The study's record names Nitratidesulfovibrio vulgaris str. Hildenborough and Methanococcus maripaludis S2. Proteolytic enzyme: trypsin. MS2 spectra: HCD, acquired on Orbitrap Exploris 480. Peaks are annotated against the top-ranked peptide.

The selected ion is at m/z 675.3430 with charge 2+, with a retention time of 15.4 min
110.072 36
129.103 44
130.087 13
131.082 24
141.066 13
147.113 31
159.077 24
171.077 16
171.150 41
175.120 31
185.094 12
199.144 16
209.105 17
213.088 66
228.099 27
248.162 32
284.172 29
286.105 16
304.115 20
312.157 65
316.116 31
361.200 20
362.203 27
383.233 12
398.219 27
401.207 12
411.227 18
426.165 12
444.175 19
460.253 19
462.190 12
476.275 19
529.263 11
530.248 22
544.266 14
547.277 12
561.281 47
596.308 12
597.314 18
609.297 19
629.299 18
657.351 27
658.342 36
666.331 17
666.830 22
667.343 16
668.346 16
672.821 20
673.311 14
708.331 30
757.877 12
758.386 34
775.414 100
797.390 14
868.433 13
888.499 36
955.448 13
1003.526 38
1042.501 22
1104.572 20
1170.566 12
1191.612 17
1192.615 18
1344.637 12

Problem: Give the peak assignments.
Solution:
147.113,y1
284.172,y2
398.219,y3
561.281,y4
775.414,y6
888.499,y7
1003.526,y8
1104.572,y9
1191.612,y10
596.308,y10^2
159.077,b2
462.190,b5
129.103,y1-18
130.087,y1-17
758.386,y6-17
141.066,b2-18
228.099,b3-18
444.175,b5-18
131.082,a2
666.331,p-18^2
666.830,p-17^2
286.105,int. STD-18
304.115,int. STD
110.072,H immonium
1192.615,y10+i

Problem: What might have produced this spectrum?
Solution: GTSTDITLYNHK
Posterior probability: 99%

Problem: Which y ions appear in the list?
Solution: y1, y2, y3, y4, y6, y7, y8, y9 and y10.

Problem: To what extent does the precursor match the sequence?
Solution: Theory gives m/z 675.3384; the error is then +6.8 ppm.